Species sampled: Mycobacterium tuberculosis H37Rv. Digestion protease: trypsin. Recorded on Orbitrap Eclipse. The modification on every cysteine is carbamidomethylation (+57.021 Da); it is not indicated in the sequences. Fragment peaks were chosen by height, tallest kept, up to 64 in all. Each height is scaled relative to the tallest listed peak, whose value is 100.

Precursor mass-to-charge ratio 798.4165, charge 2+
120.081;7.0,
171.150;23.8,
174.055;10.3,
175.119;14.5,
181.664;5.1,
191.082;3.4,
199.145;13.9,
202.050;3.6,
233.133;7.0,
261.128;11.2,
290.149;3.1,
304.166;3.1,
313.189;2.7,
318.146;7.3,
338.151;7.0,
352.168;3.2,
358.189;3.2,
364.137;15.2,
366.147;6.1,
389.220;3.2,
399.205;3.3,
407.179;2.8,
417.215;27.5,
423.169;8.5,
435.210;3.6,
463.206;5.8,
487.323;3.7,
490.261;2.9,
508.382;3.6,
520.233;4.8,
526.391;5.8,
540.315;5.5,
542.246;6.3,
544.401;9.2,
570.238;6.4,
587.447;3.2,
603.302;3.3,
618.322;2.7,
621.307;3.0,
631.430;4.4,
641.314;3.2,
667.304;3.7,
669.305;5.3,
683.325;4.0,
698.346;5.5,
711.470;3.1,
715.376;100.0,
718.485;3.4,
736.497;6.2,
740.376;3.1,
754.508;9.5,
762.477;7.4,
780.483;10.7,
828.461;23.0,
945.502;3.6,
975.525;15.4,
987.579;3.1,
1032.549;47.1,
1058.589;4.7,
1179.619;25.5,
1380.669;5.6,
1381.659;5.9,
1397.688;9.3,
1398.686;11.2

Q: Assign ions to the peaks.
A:
* 175.12 = y1 +R
* 290.15 = y2 +D
* 490.26 = y4 +SI
* 618.32 = y5 +Q
* 715.38 = y6 +P
* 358.19 = y6^2+
* 828.46 = y7 +I
* 975.53 = y8 +F
* 1032.55 = y9 +G
* 1179.62 = y10 +F
* 1397.69 = y11 +W[Dioxidation]
* 199.15 = b2 +VV
* 417.22 = b3 +W[Dioxidation]
* 621.31 = b5 +FG
* 698.35 = y6-NH3
* 1380.67 = y11-NH3
* 740.38 = y12-NH3^2+
* 399.21 = b3-H2O
* 171.15 = a2
* 389.22 = a3
* 318.15 = int VW[Dioxidation]
* 338.15 = int W[Dioxidation]F-CO
* 352.17 = int FGF
* 366.15 = int W[Dioxidation]F
* 423.17 = int W[Dioxidation]FG
* 570.24 = int W[Dioxidation]FGF
* 120.08 = imm(F)
* 1398.69 = y11 13C

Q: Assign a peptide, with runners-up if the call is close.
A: VVW[Dioxidation]FGFIPQSIDR
Certainty: 0.90
Alternatives: none close